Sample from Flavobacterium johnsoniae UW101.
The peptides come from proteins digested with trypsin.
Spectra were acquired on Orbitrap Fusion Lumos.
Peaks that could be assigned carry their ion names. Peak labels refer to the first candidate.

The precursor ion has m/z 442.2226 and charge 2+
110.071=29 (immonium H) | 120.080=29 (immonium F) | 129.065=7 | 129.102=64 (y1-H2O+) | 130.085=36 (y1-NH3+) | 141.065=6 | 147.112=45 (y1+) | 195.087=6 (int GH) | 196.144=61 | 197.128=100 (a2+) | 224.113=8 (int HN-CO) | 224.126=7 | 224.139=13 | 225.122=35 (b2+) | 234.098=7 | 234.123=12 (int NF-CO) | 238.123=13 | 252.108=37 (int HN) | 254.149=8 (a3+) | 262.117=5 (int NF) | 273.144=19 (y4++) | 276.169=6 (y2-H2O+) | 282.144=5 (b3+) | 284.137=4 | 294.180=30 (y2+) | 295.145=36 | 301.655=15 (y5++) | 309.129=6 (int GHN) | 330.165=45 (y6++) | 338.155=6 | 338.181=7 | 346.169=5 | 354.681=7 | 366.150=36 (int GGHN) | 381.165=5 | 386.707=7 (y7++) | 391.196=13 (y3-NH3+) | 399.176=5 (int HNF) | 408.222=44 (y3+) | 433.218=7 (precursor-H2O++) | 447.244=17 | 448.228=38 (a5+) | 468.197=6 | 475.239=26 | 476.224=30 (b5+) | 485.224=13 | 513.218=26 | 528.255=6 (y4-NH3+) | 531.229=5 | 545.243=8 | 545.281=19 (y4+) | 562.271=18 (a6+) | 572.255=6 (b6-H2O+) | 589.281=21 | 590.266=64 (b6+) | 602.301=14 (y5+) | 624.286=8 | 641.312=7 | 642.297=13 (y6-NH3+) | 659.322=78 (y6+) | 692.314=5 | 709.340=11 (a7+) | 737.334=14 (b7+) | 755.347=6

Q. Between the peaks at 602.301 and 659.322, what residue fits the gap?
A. The spacing comes out at 57.021. That corresponds to glycine (G), residue mass 57.021.

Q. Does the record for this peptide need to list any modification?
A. Yes. Mods: cyclisation to pyroglutamate on the N-terminus.

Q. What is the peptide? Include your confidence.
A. [Gln->pyro-Glu]-QLGGHNFK
Posterior probability: 99%

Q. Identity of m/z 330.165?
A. The m/z 330.165 peak is y6++, meaning the last 6 residues (GGHNFK), charge 2+.